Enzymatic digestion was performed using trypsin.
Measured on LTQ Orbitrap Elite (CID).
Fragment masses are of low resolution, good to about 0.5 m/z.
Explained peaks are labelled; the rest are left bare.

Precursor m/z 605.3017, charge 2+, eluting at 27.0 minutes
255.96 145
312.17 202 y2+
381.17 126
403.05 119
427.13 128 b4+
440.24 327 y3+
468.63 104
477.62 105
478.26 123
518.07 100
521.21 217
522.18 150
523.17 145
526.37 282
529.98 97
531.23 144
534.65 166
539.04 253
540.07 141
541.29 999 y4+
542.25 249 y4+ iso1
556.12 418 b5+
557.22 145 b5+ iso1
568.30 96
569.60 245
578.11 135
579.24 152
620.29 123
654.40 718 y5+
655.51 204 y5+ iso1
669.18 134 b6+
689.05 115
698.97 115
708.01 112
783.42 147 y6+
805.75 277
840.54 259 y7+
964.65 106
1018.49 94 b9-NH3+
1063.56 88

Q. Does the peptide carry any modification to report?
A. Yes. What should be reported: formylation on the N-terminus.

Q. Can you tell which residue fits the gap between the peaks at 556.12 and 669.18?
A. Observed difference: 113.06. Matching residue: leucine or isoleucine (L/I). Residue mass: 113.08.

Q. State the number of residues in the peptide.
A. 10 amino acid residues.

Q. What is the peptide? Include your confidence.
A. (+27.99)-LNNGEITQHR - 90%

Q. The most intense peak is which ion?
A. m/z: 541.29 | Ion: y4+ | Description: the last 4 residues (TQHR), charge 1+

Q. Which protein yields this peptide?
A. C4b-binding protein alpha chain (C4BPA, P04003), residues 370 to 379.